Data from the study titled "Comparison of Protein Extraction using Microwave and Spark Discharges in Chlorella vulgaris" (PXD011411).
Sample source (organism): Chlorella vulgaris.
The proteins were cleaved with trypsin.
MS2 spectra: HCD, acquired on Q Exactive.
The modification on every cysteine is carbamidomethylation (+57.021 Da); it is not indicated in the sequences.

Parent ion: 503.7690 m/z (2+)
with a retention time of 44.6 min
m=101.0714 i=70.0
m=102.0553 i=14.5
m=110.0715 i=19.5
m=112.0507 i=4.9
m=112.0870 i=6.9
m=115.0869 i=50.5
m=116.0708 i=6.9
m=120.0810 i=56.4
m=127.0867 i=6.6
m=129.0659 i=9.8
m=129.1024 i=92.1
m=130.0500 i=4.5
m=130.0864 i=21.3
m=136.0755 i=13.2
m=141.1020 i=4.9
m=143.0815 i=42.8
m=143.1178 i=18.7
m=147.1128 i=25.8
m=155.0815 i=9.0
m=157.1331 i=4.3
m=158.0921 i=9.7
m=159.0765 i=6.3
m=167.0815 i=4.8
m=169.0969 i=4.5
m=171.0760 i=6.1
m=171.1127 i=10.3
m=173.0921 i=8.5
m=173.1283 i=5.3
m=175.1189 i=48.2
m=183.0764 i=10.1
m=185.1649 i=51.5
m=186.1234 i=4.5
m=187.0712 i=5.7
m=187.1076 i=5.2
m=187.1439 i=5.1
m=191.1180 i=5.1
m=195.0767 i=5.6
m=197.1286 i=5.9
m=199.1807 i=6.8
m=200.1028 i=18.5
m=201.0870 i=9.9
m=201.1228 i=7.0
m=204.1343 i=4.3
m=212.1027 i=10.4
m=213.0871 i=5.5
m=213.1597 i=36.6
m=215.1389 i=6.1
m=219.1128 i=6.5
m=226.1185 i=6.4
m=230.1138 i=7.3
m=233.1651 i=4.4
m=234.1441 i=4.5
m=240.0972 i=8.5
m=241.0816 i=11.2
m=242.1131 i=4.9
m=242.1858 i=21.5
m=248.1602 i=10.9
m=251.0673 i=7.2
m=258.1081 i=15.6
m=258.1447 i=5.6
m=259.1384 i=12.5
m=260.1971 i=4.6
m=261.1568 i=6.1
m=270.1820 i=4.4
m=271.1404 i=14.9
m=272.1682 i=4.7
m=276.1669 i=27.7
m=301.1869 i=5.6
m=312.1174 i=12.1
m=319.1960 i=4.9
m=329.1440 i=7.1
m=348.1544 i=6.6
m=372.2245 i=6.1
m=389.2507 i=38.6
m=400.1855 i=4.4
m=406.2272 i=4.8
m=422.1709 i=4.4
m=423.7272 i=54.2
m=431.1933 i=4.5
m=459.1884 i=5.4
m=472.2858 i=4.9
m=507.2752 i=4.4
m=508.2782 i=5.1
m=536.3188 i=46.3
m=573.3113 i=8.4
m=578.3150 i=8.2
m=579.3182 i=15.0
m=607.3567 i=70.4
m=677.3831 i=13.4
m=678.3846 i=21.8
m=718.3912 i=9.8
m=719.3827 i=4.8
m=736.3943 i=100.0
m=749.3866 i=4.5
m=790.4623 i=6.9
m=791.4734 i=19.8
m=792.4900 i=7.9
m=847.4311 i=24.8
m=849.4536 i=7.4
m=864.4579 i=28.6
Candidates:
  AAQEAFLTR (99%)
Modifications: none; Calculated monoisotopic mass: 1005.5243 Da; Bonds covered: 7 of 8; Protein match: Fructose-bisphosphate aldolase (D9Q98_009791, A0A9D4TF04); Protein's organism: Chlorella vulgaris; Precursor neutral mass: 1005.523 Da; Order taken from the database: none
Fragment matches: 101.0714 is immonium Q, 102.0553 is immonium E, 112.0870 is immonium R-NH3, 115.0869 is a(2), 120.0810 is immonium F, 143.0815 is b(2), 158.0921 is y(1)-NH3, 173.0921 is int. EA-CO, 175.1189 is y(1), 183.0764 is int. EA-H2O, 187.1439 is int. LT-CO, 191.1180 is int. AF-CO, 197.1286 is int. LT-H2O, 200.1028 is int. AQ, 201.0870 is int. EA, 215.1389 is int. LT, 219.1128 is int. AF, 230.1138 is int. QE-CO, 240.0972 is int. QE-H2O, 258.1081 is int. QE, 259.1384 is y(2)-NH3, 271.1404 is b(3), 276.1669 is y(2), 329.1440 is int. AQE, 348.1544 is int. EAF, 372.2245 is y(3)-NH3, 389.2507 is y(3), 400.1855 is b(4), 423.7272 is y(7)-H2O++, 536.3188 is y(4), 607.3567 is y(5), 718.3912 is y(6)-H2O, 736.3943 is y(6), 847.4311 is y(7)-NH3, 864.4579 is y(7)